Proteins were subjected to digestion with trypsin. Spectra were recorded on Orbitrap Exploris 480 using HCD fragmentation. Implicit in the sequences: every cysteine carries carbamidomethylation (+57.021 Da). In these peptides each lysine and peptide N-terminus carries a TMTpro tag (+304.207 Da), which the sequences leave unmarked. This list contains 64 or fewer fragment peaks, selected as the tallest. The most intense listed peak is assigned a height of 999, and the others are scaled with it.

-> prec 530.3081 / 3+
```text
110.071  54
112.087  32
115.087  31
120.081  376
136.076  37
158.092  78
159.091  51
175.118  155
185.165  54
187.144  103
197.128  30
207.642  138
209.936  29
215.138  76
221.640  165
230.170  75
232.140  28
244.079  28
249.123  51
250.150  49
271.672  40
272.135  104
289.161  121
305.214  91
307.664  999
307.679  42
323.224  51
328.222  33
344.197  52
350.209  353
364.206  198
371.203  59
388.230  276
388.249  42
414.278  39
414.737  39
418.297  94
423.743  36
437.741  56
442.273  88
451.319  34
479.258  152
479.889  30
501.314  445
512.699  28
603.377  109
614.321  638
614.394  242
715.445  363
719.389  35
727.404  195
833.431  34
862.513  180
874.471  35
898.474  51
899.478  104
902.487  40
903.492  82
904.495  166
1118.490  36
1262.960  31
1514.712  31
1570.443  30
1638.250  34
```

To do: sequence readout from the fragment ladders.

The neutral mass of the precursor (m/z 530.3081, 3+) is 1587.902 Da.

y series, C-terminal residue first, counted from water plus a proton (19.018):
y1 175.118: +156.100 = R
y2 232.140: +57.022 = G
y3 289.161: +57.021 = G
y4 388.230: +99.069 = V
y5 501.314: +113.084 = L/I
y6 614.394: +113.080 = L/I
y7 715.445: +101.051 = T
y8 862.513: +147.068 = F
From the final y ion to the whole peptide (MH+): 726.40 = an unread stretch

The b ladder begins at 1.007 (a proton) and is read from the N-terminus:
b1 442.273: +441.266 = H with the terminal +304.21
b3 614.321: +172.048 = perhaps D + G (order unknown)
b4 727.404: +113.083 = L/I
b5 874.471: +147.067 = F

These steps get as far as H[gap 172.048]LFTLLVGGR, leaving the gaps open. Any L could be I.

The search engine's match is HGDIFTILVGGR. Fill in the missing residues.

The gap of 172.048 is GD, calculated 172.048.
Total: 1587.906 Da calculated, 1587.902 Da from the precursor.

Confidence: 99%
Peak labels: y1 at 175.118, y2 at 232.140, y3 at 289.161, y4 at 388.230, y5 at 501.314, y6 at 614.394, y7 at 715.445, y8 at 862.513, b1 at 442.273, b1^2+ at 221.640, b2^2+ at 250.150, b3 at 614.321, b3^2+ at 307.664, b4 at 727.404, b4^2+ at 364.206, b5 at 874.471, b5^2+ at 437.741, y1-NH3 at 158.092, y3-NH3 at 272.135, y4-NH3 at 371.203, b6-H2O^2+ at 479.258, a1 at 414.278, int(TI-CO) at 187.144, int(TI-H2O) at 197.128, int(TI) at 215.138, int(FT) at 249.123, int(TIL) at 328.222, imm. H at 110.071, imm. R-NH3 at 112.087, imm. F at 120.081, tag ion at 305.214